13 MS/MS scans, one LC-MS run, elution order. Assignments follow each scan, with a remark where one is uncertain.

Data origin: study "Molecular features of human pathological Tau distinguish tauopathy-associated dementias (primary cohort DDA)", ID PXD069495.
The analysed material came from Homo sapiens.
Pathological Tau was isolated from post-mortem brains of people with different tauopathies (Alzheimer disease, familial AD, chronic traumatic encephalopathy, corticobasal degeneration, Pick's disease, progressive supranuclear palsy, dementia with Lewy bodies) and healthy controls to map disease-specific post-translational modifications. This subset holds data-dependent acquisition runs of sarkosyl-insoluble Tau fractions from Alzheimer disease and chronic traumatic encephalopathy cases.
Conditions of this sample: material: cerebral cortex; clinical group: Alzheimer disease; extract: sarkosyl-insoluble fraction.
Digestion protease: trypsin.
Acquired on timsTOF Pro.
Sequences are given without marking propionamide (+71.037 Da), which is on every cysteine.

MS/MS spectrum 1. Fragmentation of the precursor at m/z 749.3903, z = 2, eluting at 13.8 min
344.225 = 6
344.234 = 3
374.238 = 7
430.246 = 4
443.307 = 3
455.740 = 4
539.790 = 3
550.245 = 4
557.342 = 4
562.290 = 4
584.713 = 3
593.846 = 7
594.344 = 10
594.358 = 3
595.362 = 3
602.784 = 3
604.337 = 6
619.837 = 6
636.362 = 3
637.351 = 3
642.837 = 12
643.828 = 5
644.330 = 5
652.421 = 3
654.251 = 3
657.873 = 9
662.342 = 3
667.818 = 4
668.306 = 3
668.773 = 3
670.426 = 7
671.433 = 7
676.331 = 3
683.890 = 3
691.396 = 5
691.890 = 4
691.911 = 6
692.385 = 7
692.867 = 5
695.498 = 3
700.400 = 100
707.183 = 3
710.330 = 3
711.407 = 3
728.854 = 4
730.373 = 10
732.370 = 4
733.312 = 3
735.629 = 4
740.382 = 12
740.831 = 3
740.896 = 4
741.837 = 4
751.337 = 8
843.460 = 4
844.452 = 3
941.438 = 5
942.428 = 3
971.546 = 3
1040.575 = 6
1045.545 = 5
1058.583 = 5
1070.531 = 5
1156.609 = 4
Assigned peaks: 374.238 is y3, 604.337 is y5, 941.438 is y8, 642.837 is y11^2+, 557.342 is b5, 670.426 is b6, 676.331 is b12^2+, 730.373 is y7-H3PO4, 843.460 is y8-H3PO4, 971.546 is y9-H3PO4, 1058.583 is y10-H3PO4, 593.846 is y11-H3PO4^2+, 652.421 is b6-H2O, 667.818 is b12-NH3^2+, 700.400 is p-H3PO4^2+, 740.382 is p-H2O^2+
Peptide candidates:
#1 NVKSKIGS(+79.97)TENLK (confidence 85%)
#2 NVKSKIGST(+79.97)ENLK (confidence 10%)
Localization is not certain.

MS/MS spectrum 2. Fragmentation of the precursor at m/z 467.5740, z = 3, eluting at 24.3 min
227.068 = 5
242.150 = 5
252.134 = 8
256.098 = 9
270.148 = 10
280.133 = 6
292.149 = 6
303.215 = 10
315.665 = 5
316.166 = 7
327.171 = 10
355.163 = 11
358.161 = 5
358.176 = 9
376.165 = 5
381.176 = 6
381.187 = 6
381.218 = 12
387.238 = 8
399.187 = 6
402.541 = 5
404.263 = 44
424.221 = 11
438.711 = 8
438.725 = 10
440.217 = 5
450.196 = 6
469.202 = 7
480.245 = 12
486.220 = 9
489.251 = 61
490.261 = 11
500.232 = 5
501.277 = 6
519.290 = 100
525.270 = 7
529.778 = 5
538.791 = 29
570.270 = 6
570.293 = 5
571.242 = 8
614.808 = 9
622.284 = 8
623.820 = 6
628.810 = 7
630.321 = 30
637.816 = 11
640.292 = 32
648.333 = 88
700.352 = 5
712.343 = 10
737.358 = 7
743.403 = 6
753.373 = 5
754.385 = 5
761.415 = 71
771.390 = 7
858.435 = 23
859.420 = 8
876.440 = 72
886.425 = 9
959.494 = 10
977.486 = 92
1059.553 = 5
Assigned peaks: 303.215 is y2, 404.263 is y3, 519.290 is y4, 648.333 is y5, 761.415 is y6, 381.218 is y6^2+, 876.440 is y7, 438.725 is y7^2+, 977.486 is y8, 489.251 is y8^2+, 538.791 is y9^2+, 623.820 is y11^2+, 424.221 is b5, 525.270 is b6, 640.292 is b7, 753.373 is b8, 387.238 is y3-NH3, 501.277 is y4-H2O, 630.321 is y5-H2O, 315.665 is y5-H2O^2+, 743.403 is y6-H2O, 858.435 is y7-H2O, 859.420 is y7-NH3, 959.494 is y8-H2O, 480.245 is y8-H2O^2+, 529.778 is y9-H2O^2+, 614.808 is y11-H2O^2+, 622.284 is b7-H2O, 252.134 is int(ST(-18.01)V-H2O), 270.148 is int(ST(-18.01)V), 358.161 is int(DLE), 399.187 is int(T(-18.01)VTD)
Peptide candidates:
#1 GPST(-18.01)VTDLEDTKR (confidence 55%)
#2 GPS(-18.01)TVTDLEDTKR (confidence 35%)
Localization is not certain.

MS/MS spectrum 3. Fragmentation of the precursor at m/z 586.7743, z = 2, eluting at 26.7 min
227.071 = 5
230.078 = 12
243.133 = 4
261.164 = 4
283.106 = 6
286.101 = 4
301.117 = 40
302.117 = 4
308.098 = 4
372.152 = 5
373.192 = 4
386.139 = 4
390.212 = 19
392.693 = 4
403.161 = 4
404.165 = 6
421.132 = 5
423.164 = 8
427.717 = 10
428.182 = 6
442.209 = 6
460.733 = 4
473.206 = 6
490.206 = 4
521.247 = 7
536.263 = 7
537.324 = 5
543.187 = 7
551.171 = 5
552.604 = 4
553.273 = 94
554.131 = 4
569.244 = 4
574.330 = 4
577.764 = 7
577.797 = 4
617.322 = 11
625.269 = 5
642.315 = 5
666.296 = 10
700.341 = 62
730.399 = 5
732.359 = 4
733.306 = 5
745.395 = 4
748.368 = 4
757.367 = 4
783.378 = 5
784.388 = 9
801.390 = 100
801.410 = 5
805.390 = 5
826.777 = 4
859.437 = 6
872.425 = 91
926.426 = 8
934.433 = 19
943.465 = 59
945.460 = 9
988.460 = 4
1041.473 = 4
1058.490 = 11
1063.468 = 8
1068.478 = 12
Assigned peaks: 390.212 is y3, 553.273 is y4, 700.341 is y5, 801.390 is y6, 872.425 is y7, 943.465 is y8, 1058.490 is y9, 230.078 is b2, 301.117 is b3, 372.152 is b4, 473.206 is b5, 783.378 is y6-H2O, 427.717 is y7-H2O^2+, 926.426 is y8-NH3, 1041.473 is y9-NH3, 283.106 is b3-H2O, 577.764 is p-H2O^2+
Peptide candidates:
#1 NDAATFYTNR (confidence 99%)

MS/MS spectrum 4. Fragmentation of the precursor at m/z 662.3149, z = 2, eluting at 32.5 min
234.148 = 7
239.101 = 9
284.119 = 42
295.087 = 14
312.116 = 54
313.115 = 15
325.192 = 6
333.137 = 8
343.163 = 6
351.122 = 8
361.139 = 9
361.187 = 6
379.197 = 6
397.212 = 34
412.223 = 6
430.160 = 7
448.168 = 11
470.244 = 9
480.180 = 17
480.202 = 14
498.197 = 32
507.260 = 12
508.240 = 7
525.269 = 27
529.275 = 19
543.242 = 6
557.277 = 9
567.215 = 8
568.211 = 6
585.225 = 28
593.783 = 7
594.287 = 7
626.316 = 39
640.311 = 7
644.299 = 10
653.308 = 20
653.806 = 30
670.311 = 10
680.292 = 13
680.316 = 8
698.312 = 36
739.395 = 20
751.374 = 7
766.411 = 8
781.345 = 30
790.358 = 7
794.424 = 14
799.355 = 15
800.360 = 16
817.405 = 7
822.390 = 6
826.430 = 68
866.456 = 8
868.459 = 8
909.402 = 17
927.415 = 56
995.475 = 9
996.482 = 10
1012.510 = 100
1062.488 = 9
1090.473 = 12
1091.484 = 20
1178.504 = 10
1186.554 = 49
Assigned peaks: 234.148 is y2, 397.212 is y3, 525.269 is y4, 626.316 is y5, 739.395 is y6, 826.430 is y7, 1012.510 is y8, 1186.554 is y9, 593.783 is y9^2+, 312.116 is b2, 498.197 is b3, 585.225 is b4, 698.312 is b5, 799.355 is b6, 927.415 is b7, 1090.473 is b8, 379.197 is y3-H2O, 507.260 is y4-H2O, 508.240 is y4-NH3, 995.475 is y8-NH3, 480.180 is b3-H2O, 567.215 is b4-H2O, 680.292 is b5-H2O, 781.345 is b6-H2O, 909.402 is b7-H2O, 284.119 is a2, 670.311 is a5, 1062.488 is a8, 653.308 is p-H2O^2+, 653.806 is p-NH3^2+, 448.168 is int(CWS), 594.287 is y9^2+ iso1, 996.482 is y8-NH3 iso1
Peptide candidates:
#1 HCWSLTQYSK (confidence 99%)

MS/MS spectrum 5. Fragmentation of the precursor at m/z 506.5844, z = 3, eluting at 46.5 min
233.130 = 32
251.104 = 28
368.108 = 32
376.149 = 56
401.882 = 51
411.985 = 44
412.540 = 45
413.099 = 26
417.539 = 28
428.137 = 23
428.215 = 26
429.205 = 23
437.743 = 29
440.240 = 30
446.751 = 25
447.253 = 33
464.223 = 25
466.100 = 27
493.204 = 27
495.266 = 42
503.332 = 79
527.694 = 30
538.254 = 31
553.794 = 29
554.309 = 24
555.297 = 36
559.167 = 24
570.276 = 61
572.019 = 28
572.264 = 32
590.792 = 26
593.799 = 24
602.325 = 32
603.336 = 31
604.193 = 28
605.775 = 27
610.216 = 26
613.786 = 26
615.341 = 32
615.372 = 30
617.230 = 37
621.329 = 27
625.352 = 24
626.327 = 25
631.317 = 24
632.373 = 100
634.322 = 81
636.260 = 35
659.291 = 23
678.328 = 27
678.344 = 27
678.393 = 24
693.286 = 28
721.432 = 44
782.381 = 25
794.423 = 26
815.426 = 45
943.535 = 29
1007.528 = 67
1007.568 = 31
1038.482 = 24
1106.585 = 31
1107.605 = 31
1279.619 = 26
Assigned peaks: 503.332 is y4, 632.373 is y5, 446.751 is y7^2+, 1007.528 is y8, 634.322 is y10^2+, 251.104 is b2, 615.341 is y5-NH3, 437.743 is y7-H2O^2+, 495.266 is y8-H2O^2+, 1106.585 is y9-CH4SO, 602.325 is y10-CH4SO^2+, 493.204 is b4-H2O, 376.149 is int(PYD)
Peptide candidates:
#1 YSPYDM(+15.99)LESIRK (confidence 80%)
#2 something else (confidence 20%)

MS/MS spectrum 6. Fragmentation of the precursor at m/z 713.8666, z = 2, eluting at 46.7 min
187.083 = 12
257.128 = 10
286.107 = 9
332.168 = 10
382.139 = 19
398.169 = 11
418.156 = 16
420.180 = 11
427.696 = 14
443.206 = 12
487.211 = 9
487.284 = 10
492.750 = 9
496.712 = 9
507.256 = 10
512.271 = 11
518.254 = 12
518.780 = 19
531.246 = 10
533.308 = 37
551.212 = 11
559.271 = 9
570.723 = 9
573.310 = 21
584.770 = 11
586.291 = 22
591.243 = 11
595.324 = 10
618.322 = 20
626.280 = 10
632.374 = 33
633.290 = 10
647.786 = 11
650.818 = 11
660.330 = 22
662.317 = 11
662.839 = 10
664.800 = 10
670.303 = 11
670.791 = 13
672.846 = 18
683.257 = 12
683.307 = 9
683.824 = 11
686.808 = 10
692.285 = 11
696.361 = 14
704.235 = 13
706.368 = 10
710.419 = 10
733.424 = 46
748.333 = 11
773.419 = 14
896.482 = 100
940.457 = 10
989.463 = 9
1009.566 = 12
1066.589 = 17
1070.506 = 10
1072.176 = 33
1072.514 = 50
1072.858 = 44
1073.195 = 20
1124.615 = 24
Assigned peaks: 533.308 is y5, 632.374 is y6, 733.424 is y7, 896.482 is y8, 1009.566 is y9, 1066.589 is y10, 418.156 is b5, 531.246 is b6, 286.107 is b3-H2O
Peptide candidates:
#1 DSTGGIYTVGVTTR (confidence 90%)

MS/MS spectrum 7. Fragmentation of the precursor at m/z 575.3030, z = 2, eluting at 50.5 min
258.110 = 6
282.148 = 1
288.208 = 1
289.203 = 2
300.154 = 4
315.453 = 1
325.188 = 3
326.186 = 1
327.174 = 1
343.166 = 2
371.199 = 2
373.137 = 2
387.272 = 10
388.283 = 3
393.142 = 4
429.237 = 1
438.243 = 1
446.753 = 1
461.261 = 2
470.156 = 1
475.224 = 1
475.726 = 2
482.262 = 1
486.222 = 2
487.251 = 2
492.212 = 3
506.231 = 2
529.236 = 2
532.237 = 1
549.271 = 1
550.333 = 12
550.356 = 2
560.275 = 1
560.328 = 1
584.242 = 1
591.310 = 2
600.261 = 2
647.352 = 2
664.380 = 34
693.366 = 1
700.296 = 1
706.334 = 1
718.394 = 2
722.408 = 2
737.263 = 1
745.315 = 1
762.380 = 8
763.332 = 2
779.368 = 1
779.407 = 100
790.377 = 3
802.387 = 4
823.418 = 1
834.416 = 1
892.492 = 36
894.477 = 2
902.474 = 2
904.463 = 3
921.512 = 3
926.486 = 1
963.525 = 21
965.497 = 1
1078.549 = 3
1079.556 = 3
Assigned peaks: 288.208 is y2, 387.272 is y3, 550.333 is y4, 664.380 is y5, 779.407 is y6, 892.492 is y7, 446.753 is y7^2+, 963.525 is y8, 482.262 is y8^2+, 1078.549 is y9, 258.110 is b3, 371.199 is b4, 486.222 is b5, 600.261 is b6, 763.332 is b7, 647.352 is y5-NH3, 762.380 is y6-NH3, 438.243 is y7-NH3^2+, 745.315 is b7-H2O, 300.154 is int(DAL), 393.142 is int(DNY), 492.212 is int(DNYV)
Peptide candidates:
#1 ADALDNYVIR (confidence 99%)

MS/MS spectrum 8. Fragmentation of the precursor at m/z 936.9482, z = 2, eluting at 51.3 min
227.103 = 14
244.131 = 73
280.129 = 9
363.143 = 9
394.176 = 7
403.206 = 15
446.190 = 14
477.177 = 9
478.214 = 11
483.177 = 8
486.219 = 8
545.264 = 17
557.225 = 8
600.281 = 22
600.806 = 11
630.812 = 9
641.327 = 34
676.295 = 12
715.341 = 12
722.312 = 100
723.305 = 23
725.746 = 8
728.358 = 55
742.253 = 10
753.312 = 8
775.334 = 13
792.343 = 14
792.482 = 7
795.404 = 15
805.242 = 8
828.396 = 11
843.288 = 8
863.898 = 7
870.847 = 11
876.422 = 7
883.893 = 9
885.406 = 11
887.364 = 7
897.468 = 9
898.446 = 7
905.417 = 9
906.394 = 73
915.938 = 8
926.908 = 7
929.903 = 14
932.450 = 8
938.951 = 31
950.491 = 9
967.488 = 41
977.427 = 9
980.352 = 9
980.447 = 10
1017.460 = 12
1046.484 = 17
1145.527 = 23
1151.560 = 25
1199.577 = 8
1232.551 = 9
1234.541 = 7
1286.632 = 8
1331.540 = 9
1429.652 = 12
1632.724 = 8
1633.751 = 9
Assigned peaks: 280.129 is y3, 394.176 is y5, 722.312 is y9, 906.394 is y11, 977.427 is y12, 1145.527 is y14, 1232.551 is y15, 641.327 is b8, 728.358 is b9, 967.488 is b12, 1151.560 is b14, 244.131 is int(SGV)
Peptide candidates:
#1 SSGVAPAASPAAPSPGSSGGGGF (confidence 90%)

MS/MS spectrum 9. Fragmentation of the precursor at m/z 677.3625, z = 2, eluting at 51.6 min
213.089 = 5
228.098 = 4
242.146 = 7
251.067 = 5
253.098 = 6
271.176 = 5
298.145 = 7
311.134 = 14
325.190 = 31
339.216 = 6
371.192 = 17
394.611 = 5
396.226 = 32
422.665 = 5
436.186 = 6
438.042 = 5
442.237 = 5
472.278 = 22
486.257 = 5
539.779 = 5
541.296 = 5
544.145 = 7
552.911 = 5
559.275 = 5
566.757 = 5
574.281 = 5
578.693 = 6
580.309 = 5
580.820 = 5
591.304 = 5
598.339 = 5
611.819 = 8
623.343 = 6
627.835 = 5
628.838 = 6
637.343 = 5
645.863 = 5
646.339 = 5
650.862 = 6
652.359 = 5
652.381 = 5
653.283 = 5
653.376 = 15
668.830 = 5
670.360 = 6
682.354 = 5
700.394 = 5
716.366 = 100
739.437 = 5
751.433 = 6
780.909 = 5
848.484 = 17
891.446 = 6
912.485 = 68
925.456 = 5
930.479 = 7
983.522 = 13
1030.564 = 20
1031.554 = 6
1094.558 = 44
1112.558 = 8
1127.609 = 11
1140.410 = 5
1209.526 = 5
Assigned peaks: 472.278 is y4, 716.366 is y6, 912.485 is y8, 983.522 is y9, 1112.558 is y10, 242.146 is b2, 371.192 is b3, 442.237 is b4, 751.433 is y7-CH4SO, 848.484 is y8-CH4SO, 1094.558 is y10-H2O, 611.819 is y11-H2O^2+, 213.089 is int(PD)
Peptide candidates:
#1 LQT(+27.99)APVPM(+15.99)PDLK (confidence 25%)
#2 (+27.99)-LQTAPVPM(+15.99)PDLK (confidence 10%)
#3 LQT(+27.99)APVP(+15.99)MPDLK (confidence 5%)
#4 something else (confidence 60%)
Localization is not certain.

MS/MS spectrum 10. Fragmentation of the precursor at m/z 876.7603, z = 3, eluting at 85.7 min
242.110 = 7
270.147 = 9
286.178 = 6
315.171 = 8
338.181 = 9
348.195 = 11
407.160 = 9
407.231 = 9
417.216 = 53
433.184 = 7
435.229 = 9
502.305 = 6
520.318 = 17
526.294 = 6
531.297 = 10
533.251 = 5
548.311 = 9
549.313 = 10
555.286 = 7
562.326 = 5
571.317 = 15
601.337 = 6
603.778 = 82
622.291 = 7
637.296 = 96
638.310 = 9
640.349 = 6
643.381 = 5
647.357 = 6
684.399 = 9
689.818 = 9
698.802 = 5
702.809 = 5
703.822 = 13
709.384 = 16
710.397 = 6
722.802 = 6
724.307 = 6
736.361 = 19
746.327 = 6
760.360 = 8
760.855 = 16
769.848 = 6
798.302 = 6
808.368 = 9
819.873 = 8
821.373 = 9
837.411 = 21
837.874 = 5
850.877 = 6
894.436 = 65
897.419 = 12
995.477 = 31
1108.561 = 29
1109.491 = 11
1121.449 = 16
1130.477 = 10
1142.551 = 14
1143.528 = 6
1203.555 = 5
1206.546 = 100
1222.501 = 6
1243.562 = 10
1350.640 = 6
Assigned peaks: 338.181 is y2, 637.296 is y5, 736.361 is y6, 837.411 is y7, 894.436 is y8, 995.477 is y9, 1108.561 is y10, 286.178 is b3, 1130.477 is b11, 1243.562 is b12
Peptide candidates:
#1 ALTPQCGSGEDLYILTGTVPSDYR picked at isotope +1 (confidence 90%)

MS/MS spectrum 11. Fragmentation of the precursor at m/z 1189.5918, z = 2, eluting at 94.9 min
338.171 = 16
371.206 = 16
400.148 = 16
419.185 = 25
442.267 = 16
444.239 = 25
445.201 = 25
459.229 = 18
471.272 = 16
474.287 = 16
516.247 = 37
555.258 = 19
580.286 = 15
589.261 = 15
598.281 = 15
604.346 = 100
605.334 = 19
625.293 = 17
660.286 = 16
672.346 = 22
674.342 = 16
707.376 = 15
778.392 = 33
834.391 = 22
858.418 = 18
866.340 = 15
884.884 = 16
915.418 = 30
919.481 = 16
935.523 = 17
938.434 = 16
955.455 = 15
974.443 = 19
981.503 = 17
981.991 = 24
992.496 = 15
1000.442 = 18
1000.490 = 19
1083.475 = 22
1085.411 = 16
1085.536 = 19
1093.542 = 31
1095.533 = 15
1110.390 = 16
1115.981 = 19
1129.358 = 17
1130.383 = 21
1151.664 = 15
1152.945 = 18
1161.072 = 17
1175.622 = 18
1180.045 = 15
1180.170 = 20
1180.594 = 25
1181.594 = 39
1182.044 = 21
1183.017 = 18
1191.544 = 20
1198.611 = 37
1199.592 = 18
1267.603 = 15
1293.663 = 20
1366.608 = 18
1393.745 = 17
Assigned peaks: 604.346 is y6, 778.392 is y7, 1093.542 is y10, 1293.663 is y12, 981.503 is y19^2+, 516.247 is b5, 672.346 is b7, 915.418 is b9, 1085.536 is b11, 1198.611 is b12, 555.258 is b6-H2O, 1181.594 is b12-NH3, 1180.594 is p-H2O^2+
Peptide candidates:
#1 EVGMVGVNEGLISSVECPFGGVK (confidence 85%)
#2 something else (confidence 15%)

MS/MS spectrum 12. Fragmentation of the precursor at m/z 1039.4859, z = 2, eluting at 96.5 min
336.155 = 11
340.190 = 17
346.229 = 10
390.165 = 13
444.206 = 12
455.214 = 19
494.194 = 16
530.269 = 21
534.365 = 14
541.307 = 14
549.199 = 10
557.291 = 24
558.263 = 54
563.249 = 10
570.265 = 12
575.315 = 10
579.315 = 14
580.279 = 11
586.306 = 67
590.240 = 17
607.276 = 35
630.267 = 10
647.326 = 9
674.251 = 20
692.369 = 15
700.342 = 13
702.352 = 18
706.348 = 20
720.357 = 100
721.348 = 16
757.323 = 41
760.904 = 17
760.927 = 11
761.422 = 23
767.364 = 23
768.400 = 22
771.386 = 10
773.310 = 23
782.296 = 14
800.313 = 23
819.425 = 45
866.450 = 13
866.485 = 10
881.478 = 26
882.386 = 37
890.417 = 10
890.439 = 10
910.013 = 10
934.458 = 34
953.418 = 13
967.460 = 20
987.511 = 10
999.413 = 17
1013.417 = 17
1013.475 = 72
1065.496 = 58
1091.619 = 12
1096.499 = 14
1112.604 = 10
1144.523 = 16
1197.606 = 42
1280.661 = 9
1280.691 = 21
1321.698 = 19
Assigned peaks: 586.306 is y5, 700.342 is y6, 1013.475 is y9, 1144.523 is y10, 494.194 is b4, 607.276 is b5, 720.357 is b6, 819.425 is b7, 934.458 is b8, 1065.496 is b9, 590.240 is b5-NH3, 702.352 is b6-H2O, 340.190 is int(PEL), 455.214 is int(PELD)
Peptide candidates:
#1 YSDQLIVDMPTDNPELDL (confidence 90%)

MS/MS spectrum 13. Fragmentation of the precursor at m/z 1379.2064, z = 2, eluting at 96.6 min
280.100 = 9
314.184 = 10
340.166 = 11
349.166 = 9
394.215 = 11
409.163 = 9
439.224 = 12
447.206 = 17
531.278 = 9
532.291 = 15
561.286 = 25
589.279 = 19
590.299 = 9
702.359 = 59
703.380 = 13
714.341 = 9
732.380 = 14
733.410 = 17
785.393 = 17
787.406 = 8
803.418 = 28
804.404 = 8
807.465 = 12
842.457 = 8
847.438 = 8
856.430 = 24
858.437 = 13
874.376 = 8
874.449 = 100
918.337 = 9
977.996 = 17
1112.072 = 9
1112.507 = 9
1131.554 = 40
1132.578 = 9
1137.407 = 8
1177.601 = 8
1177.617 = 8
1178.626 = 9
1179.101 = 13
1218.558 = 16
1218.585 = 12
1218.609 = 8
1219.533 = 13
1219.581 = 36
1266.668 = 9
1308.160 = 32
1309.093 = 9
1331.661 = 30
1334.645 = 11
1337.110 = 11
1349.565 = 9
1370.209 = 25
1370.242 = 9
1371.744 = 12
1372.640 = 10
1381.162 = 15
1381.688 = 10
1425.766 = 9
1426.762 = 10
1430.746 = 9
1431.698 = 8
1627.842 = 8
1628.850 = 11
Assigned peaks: 349.166 is y2, 733.410 is y6, 1131.554 is y10, 1218.585 is y11, 1331.661 is y12, 1430.746 is y13, 977.996 is y18^2+, 1308.160 is y23^2+, 589.279 is b5, 702.359 is b6, 803.418 is b7, 874.449 is b8, 1426.762 is b13, 785.393 is b7-H2O, 856.430 is b8-H2O, 561.286 is a5, 1370.209 is p-H2O^2+, 447.206 is int(PYW)
Peptide candidates:
#1 AAPYWITAPQN(+0.98)LVLSPGEDGTLICR (confidence 55%)
#2 AAPYWITAPQNLVLSPGEDGTLICR picked at isotope +1 (confidence 15%)
#3 AAPYWITAPQ(+0.98)NLVLSPGEDGTLICR (confidence 15%)